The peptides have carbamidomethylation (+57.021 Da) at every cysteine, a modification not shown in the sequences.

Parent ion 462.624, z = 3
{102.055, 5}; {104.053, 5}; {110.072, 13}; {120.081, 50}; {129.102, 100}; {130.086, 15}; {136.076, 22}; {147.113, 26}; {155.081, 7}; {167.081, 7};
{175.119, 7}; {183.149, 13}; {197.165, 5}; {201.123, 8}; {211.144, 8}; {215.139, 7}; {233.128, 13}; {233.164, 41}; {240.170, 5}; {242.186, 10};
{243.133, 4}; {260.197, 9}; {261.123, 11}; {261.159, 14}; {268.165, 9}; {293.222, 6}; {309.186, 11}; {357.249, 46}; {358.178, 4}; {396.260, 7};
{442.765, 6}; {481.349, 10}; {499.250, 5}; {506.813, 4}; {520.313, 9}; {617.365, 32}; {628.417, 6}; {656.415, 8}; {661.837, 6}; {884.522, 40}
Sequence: LFLKPGIPYPIK
Match confidence: firm
Also possible: none
PTMs: none; Elemental formula: C71H112N14O14; Intensity explained: 85%; Protein match: Complement C5 (C5, P01031); Stretches of unproven order: L1-F2, P5-G6
Peaks accounted for:
* 120.08 = imm. F
* 129.10 = y1-H2O
* 130.09 = y1-NH3
* 136.08 = imm. Y
* 147.11 = y1
* 155.08 = internal PG
* 183.15 = internal IP-CO
* 211.14 = internal IP
* 233.13 = internal PY-CO
* 233.16 = a2
* 242.19 = y2-H2O
* 260.20 = y2
* 261.12 = internal PY
* 261.16 = b2
* 268.17 = internal PGI
* 309.19 = y5^2
* 357.25 = y3
* 358.18 = internal PYP
* 396.26 = internal LKPG
* 442.77 = y8^2
* 506.81 = y9^2
* 520.31 = y4
* 617.37 = y5
* 628.42 = a6
* 656.42 = b6
* 884.52 = y8

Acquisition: This one is from Homo sapiens. Recorded for this sample: material: lung tissue; clinical group: lung adenocarcinoma tumor; method: nanoLC-MS/MS, Q Exactive Plus, data-dependent, label-free. Tandem mass spectra were obtained by HCD.